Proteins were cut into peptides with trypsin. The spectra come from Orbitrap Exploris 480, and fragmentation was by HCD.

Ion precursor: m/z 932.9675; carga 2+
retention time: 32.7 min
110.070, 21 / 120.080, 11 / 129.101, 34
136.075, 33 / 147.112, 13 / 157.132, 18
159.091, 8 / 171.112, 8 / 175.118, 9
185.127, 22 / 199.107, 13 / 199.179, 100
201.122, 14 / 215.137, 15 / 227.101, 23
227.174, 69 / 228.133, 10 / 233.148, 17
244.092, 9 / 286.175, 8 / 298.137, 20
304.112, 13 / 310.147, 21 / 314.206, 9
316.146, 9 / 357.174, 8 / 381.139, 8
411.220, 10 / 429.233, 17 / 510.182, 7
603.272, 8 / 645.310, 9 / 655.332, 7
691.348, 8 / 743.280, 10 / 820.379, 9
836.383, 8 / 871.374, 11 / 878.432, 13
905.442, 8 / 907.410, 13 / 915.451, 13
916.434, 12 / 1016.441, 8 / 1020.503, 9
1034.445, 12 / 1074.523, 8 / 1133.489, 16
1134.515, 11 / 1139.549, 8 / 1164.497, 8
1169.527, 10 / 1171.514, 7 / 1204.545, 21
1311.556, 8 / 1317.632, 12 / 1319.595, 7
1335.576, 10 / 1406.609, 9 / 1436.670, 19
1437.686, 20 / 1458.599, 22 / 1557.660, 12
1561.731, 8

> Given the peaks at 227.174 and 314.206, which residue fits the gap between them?
A gap of 87.032 fits serine (S), residue mass 87.032.

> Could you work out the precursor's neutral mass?
1863.920 Da, the result of (m/z minus 1.00728) times 2.

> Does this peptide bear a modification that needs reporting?
No modifications to list.

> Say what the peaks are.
[(233.148, "y2"), (1139.549, "y10"), (1436.670, "y13"), (227.174, "b2"), (314.206, "b3"), (429.233, "b4"), (655.332, "b6"), (1171.514, "b11"), (1561.731, "b14"), (215.137, "y2-H2O"), (286.175, "y3-H2O"), (411.220, "b4-H2O"), (199.179, "a2"), (298.137, "int PEA"), (316.146, "int LSD"), (136.075, "imm Y")]

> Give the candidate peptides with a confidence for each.
ILSDPEASENDKYVALT [0.99]

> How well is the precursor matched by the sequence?
That is an error of +5.5 ppm, since the calculated m/z is 932.9624.